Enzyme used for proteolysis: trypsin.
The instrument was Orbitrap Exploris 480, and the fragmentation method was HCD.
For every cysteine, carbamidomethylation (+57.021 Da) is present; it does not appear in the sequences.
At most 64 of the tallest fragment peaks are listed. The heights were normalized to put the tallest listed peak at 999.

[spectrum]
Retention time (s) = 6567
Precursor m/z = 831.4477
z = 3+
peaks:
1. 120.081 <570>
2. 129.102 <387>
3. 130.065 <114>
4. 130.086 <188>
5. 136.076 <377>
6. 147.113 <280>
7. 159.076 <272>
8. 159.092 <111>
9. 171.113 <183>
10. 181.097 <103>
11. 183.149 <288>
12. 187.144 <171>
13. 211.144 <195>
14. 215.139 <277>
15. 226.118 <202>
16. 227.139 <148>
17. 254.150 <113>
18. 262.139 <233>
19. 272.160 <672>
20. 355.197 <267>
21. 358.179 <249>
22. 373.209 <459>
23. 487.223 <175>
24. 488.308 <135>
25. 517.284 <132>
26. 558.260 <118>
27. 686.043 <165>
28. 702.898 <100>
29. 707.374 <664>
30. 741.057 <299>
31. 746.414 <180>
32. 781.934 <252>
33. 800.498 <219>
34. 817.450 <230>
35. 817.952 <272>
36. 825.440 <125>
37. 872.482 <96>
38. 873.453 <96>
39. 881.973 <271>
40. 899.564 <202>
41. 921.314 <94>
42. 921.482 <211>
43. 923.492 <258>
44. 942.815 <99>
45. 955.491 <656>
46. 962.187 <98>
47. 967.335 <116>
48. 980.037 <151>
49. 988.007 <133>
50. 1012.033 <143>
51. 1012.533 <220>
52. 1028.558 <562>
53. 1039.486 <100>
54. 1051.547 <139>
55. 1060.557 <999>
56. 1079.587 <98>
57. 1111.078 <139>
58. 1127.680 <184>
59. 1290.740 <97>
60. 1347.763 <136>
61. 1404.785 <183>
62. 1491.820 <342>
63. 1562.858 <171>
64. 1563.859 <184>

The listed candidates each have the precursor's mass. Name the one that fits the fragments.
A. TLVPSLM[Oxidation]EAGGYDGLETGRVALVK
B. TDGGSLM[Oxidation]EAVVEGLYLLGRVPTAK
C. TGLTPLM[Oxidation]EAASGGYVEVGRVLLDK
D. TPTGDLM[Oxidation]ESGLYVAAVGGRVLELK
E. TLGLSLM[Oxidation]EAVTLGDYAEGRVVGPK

C, that is, TGLTPLM[Oxidation]EAASGGYVEVGRVLLDK.

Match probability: 0.90
Assigned peaks:
129.10	y1-H2O
130.09	y1-NH3
136.08	immonium Y
147.11	y1
159.08	b2
171.11	int GL
183.15	int PL-CO
187.14	int LT-CO
211.14	int PL
215.14	int LT
254.15	b3-H2O
262.14	y2
272.16	b3
355.20	b4-H2O
358.18	int PLM[Oxidation]
373.21	b4
487.22	int PLM[Oxidation]E
488.31	y4
558.26	int PLM[Oxidation]EA
702.90	y13²⁺
741.06	y21³⁺
746.41	y14²⁺
781.93	y15²⁺
800.50	y7
817.45	y16²⁺
817.95	y16²⁺ M+1
825.44	prec-H2O³⁺
873.45	y17-NH3²⁺
881.97	y17²⁺
899.56	y8
923.49	y18-CH4SO²⁺
955.49	y18²⁺
980.04	y19-CH4SO²⁺
1012.03	y19²⁺
1012.53	y19²⁺ M+1
1028.56	y20-CH4SO²⁺
1051.55	y20-H2O²⁺
1060.56	y20²⁺
1111.08	y21²⁺
1127.68	y10
1290.74	y11
1347.76	y12
1404.79	y13
1491.82	y14
1562.86	y15
1563.86	y15 M+1